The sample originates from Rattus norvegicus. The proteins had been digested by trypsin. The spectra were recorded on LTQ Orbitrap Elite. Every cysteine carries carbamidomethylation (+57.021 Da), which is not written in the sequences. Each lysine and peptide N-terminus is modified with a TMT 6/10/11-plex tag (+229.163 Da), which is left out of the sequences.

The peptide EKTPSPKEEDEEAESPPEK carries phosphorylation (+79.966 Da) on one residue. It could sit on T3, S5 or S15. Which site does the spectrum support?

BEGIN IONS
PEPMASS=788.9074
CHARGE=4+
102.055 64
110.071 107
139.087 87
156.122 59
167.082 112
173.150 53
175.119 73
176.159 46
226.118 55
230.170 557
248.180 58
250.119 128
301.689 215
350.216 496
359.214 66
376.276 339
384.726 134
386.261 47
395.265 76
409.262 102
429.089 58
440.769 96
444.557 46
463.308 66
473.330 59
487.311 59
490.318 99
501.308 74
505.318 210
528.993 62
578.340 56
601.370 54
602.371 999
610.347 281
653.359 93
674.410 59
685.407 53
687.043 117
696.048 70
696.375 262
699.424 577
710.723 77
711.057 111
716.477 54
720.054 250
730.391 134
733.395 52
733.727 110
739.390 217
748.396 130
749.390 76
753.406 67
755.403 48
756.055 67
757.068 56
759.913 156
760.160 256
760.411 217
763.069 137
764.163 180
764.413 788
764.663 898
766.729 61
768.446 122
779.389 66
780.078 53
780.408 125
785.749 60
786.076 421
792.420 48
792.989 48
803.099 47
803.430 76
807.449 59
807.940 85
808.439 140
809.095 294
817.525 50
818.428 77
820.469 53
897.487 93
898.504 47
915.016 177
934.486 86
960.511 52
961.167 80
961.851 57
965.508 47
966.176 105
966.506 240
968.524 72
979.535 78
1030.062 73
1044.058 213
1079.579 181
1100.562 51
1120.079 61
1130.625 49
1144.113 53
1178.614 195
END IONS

It is on S15, making the peptide EKTPSPKEEDEEAES(+79.97)PPEK. Placement on S15 fits b10+++ at 610.347, b12+++ at 696.375 and b13+++ at 720.054; placement on S5 does not. Fits S15, not T3: b10+++ at 610.347, b12+++ at 696.375 and b13+++ at 720.054.

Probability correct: 99%
Peak annotations:
602.371	y3
764.663	p-H3PO4++++ isotope
764.413	p-H3PO4++++
699.424	y4
230.170	cleaved tag
350.216	y4++
376.276	y1
610.347	b10+++
696.375	b12+++
720.054	b13+++
301.689	y3++
1044.058	b12++
505.318	y2
1178.614	b15-H3PO4++
1079.579	b13++
915.016	b10++
763.069	b14+++
384.726	y5-H3PO4++
768.446	y5-H3PO4
409.262	b3++
653.359	b11+++
897.487	y6-H3PO4
979.535	b11++
501.308	b5++
968.524	y7-H3PO4
359.214	b1
102.055	imm(E)
528.993	b8+++
487.311	y2-H2O
716.477	b2
817.525	b3
792.989	b8++